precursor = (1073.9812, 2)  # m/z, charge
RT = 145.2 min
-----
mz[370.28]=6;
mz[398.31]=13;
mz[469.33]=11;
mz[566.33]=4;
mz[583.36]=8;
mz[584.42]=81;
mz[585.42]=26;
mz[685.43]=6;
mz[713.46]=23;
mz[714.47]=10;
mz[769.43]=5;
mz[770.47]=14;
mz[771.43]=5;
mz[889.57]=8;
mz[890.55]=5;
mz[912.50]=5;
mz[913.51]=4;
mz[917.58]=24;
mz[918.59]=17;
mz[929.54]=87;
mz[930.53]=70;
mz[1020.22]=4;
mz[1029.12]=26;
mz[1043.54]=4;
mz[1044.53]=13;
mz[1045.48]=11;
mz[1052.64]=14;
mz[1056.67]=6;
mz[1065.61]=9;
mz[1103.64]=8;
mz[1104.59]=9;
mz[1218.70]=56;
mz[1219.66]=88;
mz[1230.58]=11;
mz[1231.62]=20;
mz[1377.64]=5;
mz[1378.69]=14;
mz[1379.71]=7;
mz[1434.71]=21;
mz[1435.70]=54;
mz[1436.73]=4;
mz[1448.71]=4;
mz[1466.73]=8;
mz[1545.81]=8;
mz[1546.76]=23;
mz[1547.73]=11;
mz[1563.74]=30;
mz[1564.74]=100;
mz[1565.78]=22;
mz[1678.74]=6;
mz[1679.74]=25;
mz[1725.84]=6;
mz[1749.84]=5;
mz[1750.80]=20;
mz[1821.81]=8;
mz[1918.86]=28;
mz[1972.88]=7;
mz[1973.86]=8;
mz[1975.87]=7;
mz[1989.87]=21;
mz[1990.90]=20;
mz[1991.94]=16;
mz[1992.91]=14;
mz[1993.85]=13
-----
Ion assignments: 583.36 [y4], 769.43 [y6 +SV], 929.54 [y7 +C(cam)], 1044.53 [y8 +D], 1230.58 [y9 +W], 1377.64 [y10 +F], 1434.71 [y11 +G], 1563.74 [y12 +E], 1678.74 [y13 +D], 1749.84 [y14 +A], 398.31 [b2 +(tmt)-PA], 469.33 [b3 +A], 584.42 [b4 +D], 713.46 [b5 +E], 770.47 [b6 +G], 917.58 [b7 +F], 1103.64 [b8 +W], 1218.70 [b9 +D], 1378.69 [b10 +C(cam)], 1564.74 [b12 +SV], 1972.88 [b15 +C(cam)TF], 912.50 [y7-NH3], 1545.81 [y12-H2O], 1448.71 [b11-NH3], 1546.76 [b12-H2O], 370.28 [a2], 685.43 [a5], 889.57 [a7], 585.42 [b4 iso1], 714.47 [b5 iso1], 771.43 [b6 iso1], 913.51 [y7-NH3 iso1], 918.59 [b7 iso1], 1379.71 [b10 iso1], 1547.73 [b12-H2O iso1], 1565.78 [b12 iso1], 1973.86 [b15 iso1]
Peptide candidates:
* (tmt)-PAADEGFWDC(cam)SVC(cam)TFR: confident
Mods: a TMT 6/10/11-plex tag on the N-terminus, carbamidomethylation on C10 and carbamidomethylation on C13
Formula: C91[13C]4H136N23[15N]O29S2
Error: +1.3 ppm
Intensity explained: 58%
Bonds covered: 11 of 15
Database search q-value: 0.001
Taxon: Homo sapiens
Neutral mass: 2145.948 Da
Order not shown by the fragments: P1-A2, S11-V12, C13-F15

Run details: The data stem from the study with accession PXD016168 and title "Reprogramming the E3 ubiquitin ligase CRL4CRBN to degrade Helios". Derived from Homo sapiens. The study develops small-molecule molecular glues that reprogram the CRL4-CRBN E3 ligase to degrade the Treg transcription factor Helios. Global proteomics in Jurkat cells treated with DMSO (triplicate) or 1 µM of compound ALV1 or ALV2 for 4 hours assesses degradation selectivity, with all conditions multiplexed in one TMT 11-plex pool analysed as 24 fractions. The sample: run type: fraction series; strain: Jurkat; material: cells; health: T-cell acute lymphoblastic leukemia cell line; time: 4 hours; tmt channels: vehicle (DMSO) x3, ALV1 1 µM, ALV2 1 µM; fraction: 11. Peptides were generated by digestion with trypsin. Acquisition: CID on Orbitrap Fusion Lumos. Fragments were measured at unit resolution, so match them within 0.5 m/z.